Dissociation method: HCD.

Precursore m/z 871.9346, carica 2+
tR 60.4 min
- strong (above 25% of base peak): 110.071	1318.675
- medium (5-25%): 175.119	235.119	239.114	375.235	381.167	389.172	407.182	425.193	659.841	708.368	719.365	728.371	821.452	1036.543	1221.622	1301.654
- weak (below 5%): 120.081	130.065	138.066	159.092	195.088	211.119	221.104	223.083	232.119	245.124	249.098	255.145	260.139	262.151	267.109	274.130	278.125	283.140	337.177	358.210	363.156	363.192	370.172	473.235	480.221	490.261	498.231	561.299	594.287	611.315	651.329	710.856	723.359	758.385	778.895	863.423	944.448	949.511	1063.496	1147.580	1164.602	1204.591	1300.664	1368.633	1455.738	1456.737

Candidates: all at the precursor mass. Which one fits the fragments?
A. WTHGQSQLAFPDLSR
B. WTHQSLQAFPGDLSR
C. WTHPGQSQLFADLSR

C, i.e. WTHPGQSQLFADLSR. b and y ions matched: 11 for A, 11 for B and 19 for C.

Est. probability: 99%
Assignments: 175.119 = y1, 262.151 = y2, 375.235 = y3, 490.261 = y4, 561.299 = y5, 708.368 = y6, 821.452 = y7, 949.511 = y8, 1036.543 = y9, 1164.602 = y10, 1221.622 = y11, 611.315 = y11(2+), 1318.675 = y12, 659.841 = y12(2+), 1455.738 = y13, 728.371 = y13(2+), 778.895 = y14(2+), 425.193 = b3, 1368.633 = b12, 245.124 = y2-NH3, 358.210 = y3-NH3, 473.235 = y4-NH3, 1147.580 = y10-NH3, 1204.591 = y11-NH3, 1300.664 = y12-H2O, 1301.654 = y12-NH3, 651.329 = y12-NH3(2+), 719.365 = y13-H2O(2+), 407.182 = b3-H2O, 389.172 = b7-NH3(2+), 260.139 = a2, 863.423 = precursor-NH3(2+), 211.119 = internal TH-CO, 221.104 = internal TH-H2O, 235.119 = internal HP, 239.114 = internal TH, 283.140 = internal PGQ, 370.172 = internal PGQS, 498.231 = internal PGQSQ, 110.071 = immonium H, 120.081 = immonium F, 159.092 = immonium W, 1456.737 = y13 isotope